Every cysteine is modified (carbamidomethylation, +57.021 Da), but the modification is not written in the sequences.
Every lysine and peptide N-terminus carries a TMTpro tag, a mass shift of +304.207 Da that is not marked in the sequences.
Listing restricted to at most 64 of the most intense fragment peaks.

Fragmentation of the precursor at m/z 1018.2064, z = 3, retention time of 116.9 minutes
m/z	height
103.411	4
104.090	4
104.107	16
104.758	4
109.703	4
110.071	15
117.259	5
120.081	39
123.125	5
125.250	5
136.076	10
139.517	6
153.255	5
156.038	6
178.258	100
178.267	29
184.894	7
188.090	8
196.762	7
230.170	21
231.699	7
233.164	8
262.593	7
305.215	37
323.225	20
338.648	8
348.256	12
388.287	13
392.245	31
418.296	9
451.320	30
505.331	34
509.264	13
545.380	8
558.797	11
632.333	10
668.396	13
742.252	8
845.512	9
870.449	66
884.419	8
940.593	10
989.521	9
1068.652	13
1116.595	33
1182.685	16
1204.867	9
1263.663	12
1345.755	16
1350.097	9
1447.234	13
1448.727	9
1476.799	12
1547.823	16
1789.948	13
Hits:
1. SIYSDFVFLEAMYNQGYIRK | 0.99
Calculated monoisotopic mass: 3051.6025 Da | Bonds covered: 13 of 19 | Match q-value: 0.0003 | Measured neutral mass: 3051.597 Da | Residues the ladder does not order: S4-D5, F6-V7, L9-E10, G16-R19
Ion assignments: y1 451.320; y5 940.593; y6 1068.652; y7 1182.685; y8 1345.755; y9 1476.799; y10 1547.823; y12 1789.948; b1 392.245; b2 505.331; b3 668.396; b5 870.449; b7 1116.595; b8 1263.663; Imm-F 120.081; Imm-Y 136.076; cleaved tag 305.215

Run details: Derived from Mus musculus. The protease used was trypsin. For these measurements the instrument was Orbitrap Fusion Lumos and fragmentation was done by HCD.